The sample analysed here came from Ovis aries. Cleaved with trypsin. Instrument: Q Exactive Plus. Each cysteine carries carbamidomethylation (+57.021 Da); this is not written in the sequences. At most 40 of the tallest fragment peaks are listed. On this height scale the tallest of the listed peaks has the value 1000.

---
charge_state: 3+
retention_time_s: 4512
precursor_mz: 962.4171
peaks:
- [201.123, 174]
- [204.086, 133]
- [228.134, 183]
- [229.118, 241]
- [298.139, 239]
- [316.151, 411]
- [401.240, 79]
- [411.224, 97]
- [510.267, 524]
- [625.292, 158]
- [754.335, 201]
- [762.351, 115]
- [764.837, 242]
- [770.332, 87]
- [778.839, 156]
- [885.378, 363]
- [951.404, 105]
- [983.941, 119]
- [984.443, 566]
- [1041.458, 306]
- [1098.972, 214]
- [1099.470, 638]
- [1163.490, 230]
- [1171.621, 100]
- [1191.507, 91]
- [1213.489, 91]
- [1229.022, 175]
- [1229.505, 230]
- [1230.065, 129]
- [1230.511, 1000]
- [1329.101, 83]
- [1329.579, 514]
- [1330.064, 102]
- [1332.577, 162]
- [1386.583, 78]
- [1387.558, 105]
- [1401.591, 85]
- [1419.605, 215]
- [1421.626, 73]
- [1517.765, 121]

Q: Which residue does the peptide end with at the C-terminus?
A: R, arginine.

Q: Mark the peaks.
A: {"a_2": 201.123, "b_2": 229.118, "b_3-H2O": 298.139, "b_3": 316.151, "b_4-H2O": 411.224, "y_4": 510.267, "y_5": 625.292, "y_6": 754.335, "b_13-NH3(2+)": 770.332, "b_13(2+)": 778.839, "y_7": 885.378, "b_16(2+)": 951.404, "y_16(2+)": 983.941, "y_8": 984.443, "y_17(2+)": 1041.458, "y_18(2+)": 1098.972, "y_9": 1099.470, "y_19(2+)": 1163.490, "y_10-NH3": 1213.489, "y_20(2+)": 1229.022, "y_10": 1230.511, "y_11": 1329.579, "b_11": 1332.577, "y_23(2+)": 1386.583, "b_12-H2O": 1401.591, "b_12": 1419.605}

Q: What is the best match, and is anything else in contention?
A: IDSLMEN(+0.98)DREQSHVMDVMEDSFTR
Chance of being right: 99%

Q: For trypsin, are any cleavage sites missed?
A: Yes; the enzyme missed 1, after R9.